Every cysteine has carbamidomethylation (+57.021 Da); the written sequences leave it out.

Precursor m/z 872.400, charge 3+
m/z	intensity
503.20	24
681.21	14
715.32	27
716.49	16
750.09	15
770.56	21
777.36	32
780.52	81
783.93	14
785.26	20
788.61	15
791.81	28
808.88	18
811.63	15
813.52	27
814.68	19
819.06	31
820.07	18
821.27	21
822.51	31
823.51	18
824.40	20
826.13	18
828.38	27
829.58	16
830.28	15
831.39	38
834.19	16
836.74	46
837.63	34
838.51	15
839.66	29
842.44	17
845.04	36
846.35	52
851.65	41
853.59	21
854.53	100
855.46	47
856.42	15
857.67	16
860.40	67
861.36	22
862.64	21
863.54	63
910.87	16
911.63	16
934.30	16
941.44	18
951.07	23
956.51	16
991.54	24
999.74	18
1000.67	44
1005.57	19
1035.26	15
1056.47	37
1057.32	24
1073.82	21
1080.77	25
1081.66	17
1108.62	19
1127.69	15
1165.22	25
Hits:
  DDQTSTFTCPAGTNYQIVLCPAR: 0.90
Mods: only the fixed ones | Formula: C110H171N31O39S2 | Explained intensity: 26% | Bonds covered: 9 of 22 | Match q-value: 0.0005 | Order not shown by the fragments: D1-S5, T6-F7, P10-Y15, C20-R23
Fragment assignments: 503.20 y4, 715.32 y6, 828.38 y7, 956.51 y8, 780.52 y14(2+), 860.40 y15(2+), 910.87 y16(2+), 1035.26 y18(2+), 1056.47 b9, 830.28 b15(2+), 951.07 b17(2+), 1000.67 b18(2+), 716.49 y6 iso1, 829.58 y7 iso1, 1057.32 b9 iso1

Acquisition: Proteolysis: trypsin. MS/MS fragmentation: CID. Fragment tolerance: 0.5 m/z.